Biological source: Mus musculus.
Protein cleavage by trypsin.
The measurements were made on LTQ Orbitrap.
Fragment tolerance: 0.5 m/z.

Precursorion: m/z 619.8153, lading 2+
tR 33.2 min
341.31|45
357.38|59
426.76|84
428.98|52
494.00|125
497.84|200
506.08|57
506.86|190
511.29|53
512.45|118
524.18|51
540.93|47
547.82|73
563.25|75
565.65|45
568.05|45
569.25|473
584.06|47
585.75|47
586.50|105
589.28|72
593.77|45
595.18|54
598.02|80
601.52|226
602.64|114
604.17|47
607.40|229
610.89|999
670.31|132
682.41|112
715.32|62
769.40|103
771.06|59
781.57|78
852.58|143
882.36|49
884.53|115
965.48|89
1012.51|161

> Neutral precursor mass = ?
1237.616 Da, from (m/z − 1.00728) × 2.

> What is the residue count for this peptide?
The peptide has 11 residues.

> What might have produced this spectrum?
1. ILQDSLGGNC[+57.0215]R[+6.0201] (0.99)

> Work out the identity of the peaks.
341.31 (y2); 497.84 (y9-H2O 2+); 506.86 (y9 2+); 512.45 (y4); 563.25 (y10 2+); 569.25 (y5); 610.89 (parent-H2O 2+); 670.31 (b6); 682.41 (y6); 769.40 (y7); 884.53 (y8); 1012.51 (y9)

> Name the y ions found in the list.
y2, y4, y5, y6, y7, y8, y9 and y10.